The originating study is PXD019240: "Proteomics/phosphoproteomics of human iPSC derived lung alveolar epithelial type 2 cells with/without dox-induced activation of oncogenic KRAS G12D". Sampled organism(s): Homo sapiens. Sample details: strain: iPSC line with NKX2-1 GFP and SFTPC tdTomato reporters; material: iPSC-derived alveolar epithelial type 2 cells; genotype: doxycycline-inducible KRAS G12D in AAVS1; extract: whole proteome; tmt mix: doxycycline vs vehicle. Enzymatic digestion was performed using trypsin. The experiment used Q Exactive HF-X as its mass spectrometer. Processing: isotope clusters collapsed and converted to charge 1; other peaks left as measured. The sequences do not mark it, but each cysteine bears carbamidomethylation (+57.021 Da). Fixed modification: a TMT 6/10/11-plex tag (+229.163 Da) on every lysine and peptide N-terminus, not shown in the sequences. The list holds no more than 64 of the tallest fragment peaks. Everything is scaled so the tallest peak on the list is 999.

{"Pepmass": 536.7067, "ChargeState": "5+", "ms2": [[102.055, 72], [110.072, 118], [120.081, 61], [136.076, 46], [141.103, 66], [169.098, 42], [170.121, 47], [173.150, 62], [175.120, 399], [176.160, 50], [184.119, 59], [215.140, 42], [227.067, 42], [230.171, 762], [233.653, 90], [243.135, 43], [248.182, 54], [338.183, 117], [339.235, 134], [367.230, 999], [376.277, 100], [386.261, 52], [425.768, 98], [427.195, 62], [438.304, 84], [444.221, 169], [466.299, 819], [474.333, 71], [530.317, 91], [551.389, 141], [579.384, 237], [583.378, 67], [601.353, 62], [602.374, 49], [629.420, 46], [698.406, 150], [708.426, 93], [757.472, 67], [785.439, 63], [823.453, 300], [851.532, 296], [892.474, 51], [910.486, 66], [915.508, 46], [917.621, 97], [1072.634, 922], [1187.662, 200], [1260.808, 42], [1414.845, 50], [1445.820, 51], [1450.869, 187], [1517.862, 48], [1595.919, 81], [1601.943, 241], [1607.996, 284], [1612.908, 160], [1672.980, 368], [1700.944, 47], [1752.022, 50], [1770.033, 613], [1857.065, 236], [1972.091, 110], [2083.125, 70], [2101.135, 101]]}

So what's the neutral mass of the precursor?
Using (m/z − 1.00728) × 5, the mass is 2678.497 Da.

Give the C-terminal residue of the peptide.
R (arginine).

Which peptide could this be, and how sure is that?
HVLEDSPAGKN[Deamidated]GTLKPGDR
ID confidence: firm, 99%

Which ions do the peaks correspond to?
102.055 is immonium E | 110.072 is immonium H | 141.103 is int. PA-CO | 169.098 is int. PA | 175.120 is y1 | 184.119 is b1^2+ | 215.140 is int. TL | 230.171 is cleaved tag | 233.653 is b2^2+ | 243.135 is int. LE | 339.235 is a1 | 367.230 is b1 | 427.195 is y4-NH3 | 438.304 is a2 | 444.221 is y4 | 466.299 is b2 | 530.317 is int. GKN[Deamidated] | 551.389 is a3 | 579.384 is b3 | 583.378 is int. PAGK | 601.353 is int. AGKN[Deamidated] | 629.420 is int. GTLK | 698.406 is int. PAGKN[Deamidated] | 708.426 is b4 | 823.453 is b5 | 892.474 is b6-H2O | 910.486 is b6 | 1072.634 is y8 | 1187.662 is y9 | 1601.943 is y11 | 1672.980 is y12 | 1752.022 is y13-H2O | 1770.033 is y13 | 1857.065 is y14 | 1972.091 is y15 | 2083.125 is y16-H2O | 2101.135 is y16

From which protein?
Multiple PDZ domain protein (MPDZ, O75970), residues 1189 to 1207.

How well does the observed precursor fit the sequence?
The theoretical value, m/z 536.7065, yields a relative error of +0.4 ppm.

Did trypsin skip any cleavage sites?
1 (after K10).